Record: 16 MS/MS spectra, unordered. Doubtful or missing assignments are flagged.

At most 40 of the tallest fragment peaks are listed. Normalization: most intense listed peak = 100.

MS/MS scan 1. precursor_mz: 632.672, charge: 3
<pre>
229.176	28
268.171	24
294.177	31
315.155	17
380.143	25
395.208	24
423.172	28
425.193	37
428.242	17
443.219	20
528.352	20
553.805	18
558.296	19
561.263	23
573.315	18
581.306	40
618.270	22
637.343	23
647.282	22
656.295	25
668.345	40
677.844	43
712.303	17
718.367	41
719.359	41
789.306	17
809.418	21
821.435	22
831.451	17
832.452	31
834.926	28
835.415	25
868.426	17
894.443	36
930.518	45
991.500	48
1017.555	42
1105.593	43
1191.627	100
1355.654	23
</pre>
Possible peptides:
- ILGSGIYSSSVLHGMVFK as its M+1 isotope: 0.90
Mods: none; Residues the ladder does not order: G3-G5, G14-V16, F17-K18
Assignments:
<pre>
229.176	28 [unassigned]
268.171	24 [unassigned]
294.177	31 [y2]
315.155	17 [unassigned]
380.143	25 [unassigned]
395.208	24 [unassigned]
423.172	28 [unassigned]
425.193	37 [int(HGMV)]
428.242	17 [b5]
443.219	20 [unassigned]
528.352	20 [unassigned]
553.805	18 [unassigned]
558.296	19 [unassigned]
561.263	23 [unassigned]
573.315	18 [unassigned]
581.306	40 [y5]
618.270	22 [unassigned]
637.343	23 [unassigned]
647.282	22 [unassigned]
656.295	25 [unassigned]
668.345	40 [unassigned]
677.844	43 [y12²⁺]
712.303	17 [unassigned]
718.367	41 [y6]
719.359	41 [unassigned]
789.306	17 [unassigned]
809.418	21 [unassigned]
821.435	22 [unassigned]
831.451	17 [y7]
832.452	31 [y7 M+1]
834.926	28 [y16²⁺]
835.415	25 [unassigned]
868.426	17 [unassigned]
894.443	36 [unassigned]
930.518	45 [y8]
991.500	48 [unassigned]
1017.555	42 [y9]
1105.593	43 [unassigned]
1191.627	100 [y11]
1355.654	23 [unassigned]
</pre>

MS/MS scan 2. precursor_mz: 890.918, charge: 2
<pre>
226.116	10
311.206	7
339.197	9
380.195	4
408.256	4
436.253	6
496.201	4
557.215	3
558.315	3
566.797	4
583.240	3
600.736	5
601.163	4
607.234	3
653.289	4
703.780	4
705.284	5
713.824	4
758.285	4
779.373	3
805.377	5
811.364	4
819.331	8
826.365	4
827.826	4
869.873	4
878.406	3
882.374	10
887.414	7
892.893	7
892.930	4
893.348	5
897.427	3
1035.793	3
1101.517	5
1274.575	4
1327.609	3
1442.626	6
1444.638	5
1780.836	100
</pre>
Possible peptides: unassigned

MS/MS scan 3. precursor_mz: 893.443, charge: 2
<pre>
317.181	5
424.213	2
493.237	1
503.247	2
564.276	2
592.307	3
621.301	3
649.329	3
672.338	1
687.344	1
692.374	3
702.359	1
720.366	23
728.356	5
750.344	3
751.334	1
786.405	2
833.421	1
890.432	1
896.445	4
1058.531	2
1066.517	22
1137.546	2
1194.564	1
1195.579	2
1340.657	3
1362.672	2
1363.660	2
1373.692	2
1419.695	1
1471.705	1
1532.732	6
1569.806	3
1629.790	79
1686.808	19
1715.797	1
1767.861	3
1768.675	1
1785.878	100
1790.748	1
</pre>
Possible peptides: none found

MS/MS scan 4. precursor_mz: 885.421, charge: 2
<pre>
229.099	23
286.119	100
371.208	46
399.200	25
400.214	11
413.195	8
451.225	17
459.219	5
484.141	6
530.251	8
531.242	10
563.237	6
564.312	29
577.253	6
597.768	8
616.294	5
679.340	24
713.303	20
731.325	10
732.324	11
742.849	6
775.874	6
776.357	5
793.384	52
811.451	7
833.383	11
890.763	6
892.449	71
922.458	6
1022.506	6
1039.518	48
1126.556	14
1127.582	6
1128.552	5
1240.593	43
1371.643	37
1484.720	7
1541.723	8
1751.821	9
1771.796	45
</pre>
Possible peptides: no reliable match

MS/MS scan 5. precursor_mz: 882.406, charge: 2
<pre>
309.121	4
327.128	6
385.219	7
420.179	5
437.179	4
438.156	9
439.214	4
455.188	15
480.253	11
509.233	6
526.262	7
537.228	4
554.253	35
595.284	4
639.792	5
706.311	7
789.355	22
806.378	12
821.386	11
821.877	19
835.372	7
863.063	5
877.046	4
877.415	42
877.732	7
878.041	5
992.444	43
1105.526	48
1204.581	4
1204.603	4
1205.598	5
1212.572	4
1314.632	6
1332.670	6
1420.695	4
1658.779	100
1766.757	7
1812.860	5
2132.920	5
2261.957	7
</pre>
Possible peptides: not identified

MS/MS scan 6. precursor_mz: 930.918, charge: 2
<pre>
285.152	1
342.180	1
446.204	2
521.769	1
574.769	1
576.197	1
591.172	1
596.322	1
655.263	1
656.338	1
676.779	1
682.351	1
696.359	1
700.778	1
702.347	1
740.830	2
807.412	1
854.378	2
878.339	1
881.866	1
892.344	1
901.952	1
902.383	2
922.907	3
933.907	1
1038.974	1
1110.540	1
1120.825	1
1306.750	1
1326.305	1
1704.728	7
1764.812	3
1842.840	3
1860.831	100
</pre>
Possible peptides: no reliable match

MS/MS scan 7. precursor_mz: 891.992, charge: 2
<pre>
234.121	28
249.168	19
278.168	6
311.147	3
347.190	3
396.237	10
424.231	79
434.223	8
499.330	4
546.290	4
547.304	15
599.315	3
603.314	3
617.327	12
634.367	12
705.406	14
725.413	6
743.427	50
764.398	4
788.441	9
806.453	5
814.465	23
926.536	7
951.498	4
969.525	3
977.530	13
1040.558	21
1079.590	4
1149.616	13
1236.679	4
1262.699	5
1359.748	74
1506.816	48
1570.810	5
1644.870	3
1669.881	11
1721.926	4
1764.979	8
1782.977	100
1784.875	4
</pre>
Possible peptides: unassigned

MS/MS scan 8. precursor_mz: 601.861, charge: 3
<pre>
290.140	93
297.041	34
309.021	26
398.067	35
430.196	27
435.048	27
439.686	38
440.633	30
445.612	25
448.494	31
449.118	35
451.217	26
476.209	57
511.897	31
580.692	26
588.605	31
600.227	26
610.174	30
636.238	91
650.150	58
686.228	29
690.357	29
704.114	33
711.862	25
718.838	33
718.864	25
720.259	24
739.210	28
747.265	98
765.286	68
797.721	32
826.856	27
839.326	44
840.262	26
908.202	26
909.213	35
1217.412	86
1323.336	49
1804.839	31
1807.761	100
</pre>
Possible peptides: no reliable match

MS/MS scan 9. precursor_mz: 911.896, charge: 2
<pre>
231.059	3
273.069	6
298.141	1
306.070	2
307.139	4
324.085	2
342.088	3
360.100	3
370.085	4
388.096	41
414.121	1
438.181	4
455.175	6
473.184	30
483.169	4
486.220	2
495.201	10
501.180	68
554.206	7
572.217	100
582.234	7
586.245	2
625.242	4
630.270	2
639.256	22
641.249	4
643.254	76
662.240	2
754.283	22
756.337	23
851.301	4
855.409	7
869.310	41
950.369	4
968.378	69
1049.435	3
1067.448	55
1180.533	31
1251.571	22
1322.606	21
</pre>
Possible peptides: not identified

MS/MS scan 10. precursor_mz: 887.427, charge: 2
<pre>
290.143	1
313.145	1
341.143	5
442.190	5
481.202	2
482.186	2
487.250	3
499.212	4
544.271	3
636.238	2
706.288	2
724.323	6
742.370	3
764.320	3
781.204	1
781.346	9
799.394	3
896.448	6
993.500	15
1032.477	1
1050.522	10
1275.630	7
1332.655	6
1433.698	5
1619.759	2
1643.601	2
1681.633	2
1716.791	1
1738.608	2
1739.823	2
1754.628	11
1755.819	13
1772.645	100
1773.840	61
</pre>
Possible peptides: no peptide assigned

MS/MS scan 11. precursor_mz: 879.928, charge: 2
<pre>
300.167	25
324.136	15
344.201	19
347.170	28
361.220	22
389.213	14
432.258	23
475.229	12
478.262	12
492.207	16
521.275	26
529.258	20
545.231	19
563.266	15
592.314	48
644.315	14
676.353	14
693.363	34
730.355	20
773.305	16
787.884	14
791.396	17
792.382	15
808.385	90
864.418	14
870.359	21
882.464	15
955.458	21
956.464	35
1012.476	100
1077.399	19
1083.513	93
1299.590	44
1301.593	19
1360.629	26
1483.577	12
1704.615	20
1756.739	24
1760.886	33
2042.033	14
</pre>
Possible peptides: none found

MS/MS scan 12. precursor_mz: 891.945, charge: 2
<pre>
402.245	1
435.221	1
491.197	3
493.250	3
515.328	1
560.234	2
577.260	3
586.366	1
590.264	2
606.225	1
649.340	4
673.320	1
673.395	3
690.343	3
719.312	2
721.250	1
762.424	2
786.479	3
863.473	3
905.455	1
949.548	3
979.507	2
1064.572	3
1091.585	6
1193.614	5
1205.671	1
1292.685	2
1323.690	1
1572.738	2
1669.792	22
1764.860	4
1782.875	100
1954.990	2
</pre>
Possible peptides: none found

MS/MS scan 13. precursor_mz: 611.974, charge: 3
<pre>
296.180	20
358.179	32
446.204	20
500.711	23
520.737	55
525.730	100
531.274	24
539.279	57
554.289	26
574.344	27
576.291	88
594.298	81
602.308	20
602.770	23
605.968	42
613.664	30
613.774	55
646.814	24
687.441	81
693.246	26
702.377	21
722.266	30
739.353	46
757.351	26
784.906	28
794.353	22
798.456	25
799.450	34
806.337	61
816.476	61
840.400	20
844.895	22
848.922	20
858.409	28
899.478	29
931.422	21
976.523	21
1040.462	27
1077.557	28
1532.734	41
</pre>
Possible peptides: no confident match

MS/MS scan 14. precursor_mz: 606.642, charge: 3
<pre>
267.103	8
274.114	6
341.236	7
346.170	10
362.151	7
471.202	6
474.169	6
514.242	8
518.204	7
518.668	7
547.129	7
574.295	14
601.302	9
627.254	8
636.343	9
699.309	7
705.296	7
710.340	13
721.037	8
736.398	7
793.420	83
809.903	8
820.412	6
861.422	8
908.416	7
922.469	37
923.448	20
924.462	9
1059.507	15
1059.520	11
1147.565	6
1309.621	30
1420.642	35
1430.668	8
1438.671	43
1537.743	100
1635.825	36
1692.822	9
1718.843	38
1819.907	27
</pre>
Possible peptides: unassigned

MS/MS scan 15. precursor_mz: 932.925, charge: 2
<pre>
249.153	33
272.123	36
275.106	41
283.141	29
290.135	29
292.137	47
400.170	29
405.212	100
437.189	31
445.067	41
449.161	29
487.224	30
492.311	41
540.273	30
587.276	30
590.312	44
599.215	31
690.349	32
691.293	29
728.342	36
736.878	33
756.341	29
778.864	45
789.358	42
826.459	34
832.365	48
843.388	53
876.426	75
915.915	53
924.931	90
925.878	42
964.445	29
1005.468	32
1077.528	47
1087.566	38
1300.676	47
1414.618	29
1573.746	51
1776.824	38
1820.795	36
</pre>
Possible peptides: unknown

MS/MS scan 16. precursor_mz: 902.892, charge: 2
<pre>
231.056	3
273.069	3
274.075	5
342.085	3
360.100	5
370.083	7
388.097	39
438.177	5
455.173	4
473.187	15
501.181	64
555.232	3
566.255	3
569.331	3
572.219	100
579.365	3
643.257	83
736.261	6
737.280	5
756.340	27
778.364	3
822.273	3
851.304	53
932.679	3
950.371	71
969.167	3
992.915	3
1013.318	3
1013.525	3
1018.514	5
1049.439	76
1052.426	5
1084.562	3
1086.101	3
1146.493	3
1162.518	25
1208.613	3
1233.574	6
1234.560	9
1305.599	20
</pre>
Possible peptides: no peptide assigned

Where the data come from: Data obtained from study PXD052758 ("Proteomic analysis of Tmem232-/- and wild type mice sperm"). Species sampled: Mus musculus. Enzyme used for proteolysis: trypsin. The experiment used timsTOF Pro as its mass spectrometer. Processing: isotope clusters collapsed and converted to charge 1; other peaks left as measured.